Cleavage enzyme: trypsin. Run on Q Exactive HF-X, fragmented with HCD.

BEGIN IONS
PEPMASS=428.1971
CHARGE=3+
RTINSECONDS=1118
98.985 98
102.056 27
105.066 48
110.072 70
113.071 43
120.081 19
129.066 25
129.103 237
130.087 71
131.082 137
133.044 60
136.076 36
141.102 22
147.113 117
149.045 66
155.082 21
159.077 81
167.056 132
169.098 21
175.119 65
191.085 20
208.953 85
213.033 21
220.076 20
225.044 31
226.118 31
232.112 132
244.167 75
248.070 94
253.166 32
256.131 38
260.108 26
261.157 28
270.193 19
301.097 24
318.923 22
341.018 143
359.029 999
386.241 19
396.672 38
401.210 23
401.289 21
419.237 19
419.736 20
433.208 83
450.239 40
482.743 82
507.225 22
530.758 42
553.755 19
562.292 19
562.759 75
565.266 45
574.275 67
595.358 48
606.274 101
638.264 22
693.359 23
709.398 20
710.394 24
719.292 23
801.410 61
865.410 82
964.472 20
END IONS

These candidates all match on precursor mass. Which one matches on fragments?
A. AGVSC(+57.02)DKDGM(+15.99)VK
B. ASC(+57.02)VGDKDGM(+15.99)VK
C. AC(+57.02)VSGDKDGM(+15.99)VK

The answer is ASC(+57.02)VGDKDGM(+15.99)VK, option B.

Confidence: secure
Assignments: 129.103 y1-H2O; 130.087 y1-NH3; 131.082 a2; 133.044 imm(C(cam)); 147.113 y1; 159.077 b2; 301.097 b3-H2O; 386.241 y4-CH4SO; 401.210 y8-CH4SO++; 433.208 y8++; 450.239 y4; 482.743 y9++; 530.758 y10-CH4SO++; 553.755 y10-H2O++; 562.759 y10++; 565.266 y5; 574.275 y11-CH4SO++; 606.274 y11++; 693.359 y6; 801.410 y8-CH4SO; 865.410 y8; 964.472 y9